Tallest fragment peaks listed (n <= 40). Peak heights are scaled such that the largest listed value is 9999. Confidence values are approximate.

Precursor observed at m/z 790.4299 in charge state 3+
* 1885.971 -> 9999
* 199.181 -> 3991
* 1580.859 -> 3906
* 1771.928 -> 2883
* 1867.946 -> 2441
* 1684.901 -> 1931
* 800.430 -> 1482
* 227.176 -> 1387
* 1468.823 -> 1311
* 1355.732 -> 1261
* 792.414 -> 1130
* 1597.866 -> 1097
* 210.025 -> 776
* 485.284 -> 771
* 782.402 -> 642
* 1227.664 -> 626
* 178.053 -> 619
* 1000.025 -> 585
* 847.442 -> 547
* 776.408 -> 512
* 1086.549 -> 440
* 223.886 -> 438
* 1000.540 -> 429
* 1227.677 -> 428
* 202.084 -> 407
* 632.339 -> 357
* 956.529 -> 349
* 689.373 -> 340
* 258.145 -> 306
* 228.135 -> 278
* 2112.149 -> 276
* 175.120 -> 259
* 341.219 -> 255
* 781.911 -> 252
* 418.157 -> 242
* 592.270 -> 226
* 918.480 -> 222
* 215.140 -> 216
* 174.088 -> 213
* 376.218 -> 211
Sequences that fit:
1) TRIINSSEIQSAIRPAGQATQK [0.90]
Modified residues: none | Elemental formula: C99H173N33O34 | Calculated monoisotopic mass: 2368.2823 Da | Explained intensity: 82% | Precursor neutral mass: 2368.268 Da | Order taken from the database: T1-R2, S11-I13, P15-A16, G17-A19, T20-K22
Annotation: 174.088 is NS-28 internal | 199.181 is II-28 internal | 202.084 is NS internal | 227.176 is II internal | 228.135 is IN internal | 258.145 is y2-17 | 341.219 is IIN internal | 376.218 is y3 | 418.157 is NSSE internal | 632.339 is y6 | 782.402 is y8-18 | 800.430 is y8 | 956.529 is y9 | 1000.025 is y19^2 | 1227.677 is y12 | 1355.732 is y13 | 1468.823 is y14 | 1580.859 is y15-17 | 1597.866 is y15 | 1684.901 is y16 | 1771.928 is y17 | 1867.946 is y18-18 | 1885.971 is y18 | 2112.149 is y20

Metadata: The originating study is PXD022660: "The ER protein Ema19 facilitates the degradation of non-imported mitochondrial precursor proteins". Species in the dataset: Chlamydomonas reinhardtii and Saccharomyces cerevisiae. Protease for the digest: trypsin. Measurements were performed with Q Exactive HF as the instrument. Processing: isotope clusters collapsed and converted to charge 1; other peaks left as measured.